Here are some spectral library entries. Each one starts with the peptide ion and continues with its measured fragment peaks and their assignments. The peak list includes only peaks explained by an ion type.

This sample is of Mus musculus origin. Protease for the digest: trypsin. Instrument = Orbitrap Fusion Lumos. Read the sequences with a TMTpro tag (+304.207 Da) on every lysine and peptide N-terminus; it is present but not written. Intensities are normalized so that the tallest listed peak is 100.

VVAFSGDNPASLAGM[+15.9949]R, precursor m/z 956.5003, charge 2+
158.0921	4	y1-NH3
175.1187	16	y1
305.2141	31	tag ion
315.1775	4	y3-CH4SO
376.2877	43	a1
386.2147	7	y4-CH4SO
404.2828	93	b1
475.3562	8	a2
499.2984	3	y5-CH4SO
503.3515	47	b2
546.3930	3	a3
574.3884	40	b3
586.3301	5	y6-CH4SO
693.4623	7	a4
721.4566	23	b4
754.4214	24	y8-CH4SO
808.4888	8	b5
818.4212	4	y8
868.4637	100	y9-CH4SO
932.4615	10	y9
980.5380	27	b7
983.4907	4	y10-CH4SO
1040.5116	12	y11-CH4SO
1066.5852	7	a8
1094.5797	26	b8
1127.5430	26	y12-CH4SO
1191.5413	5	y12
1262.6707	6	b10
1274.6113	27	y13-CH4SO
1331.6882	4	b11-H2O
1345.6486	41	y14-CH4SO
1349.6986	5	b11
1409.6501	6	y14
1444.7213	52	y15-CH4SO
1508.7188	5	y15
Match confidence: very strong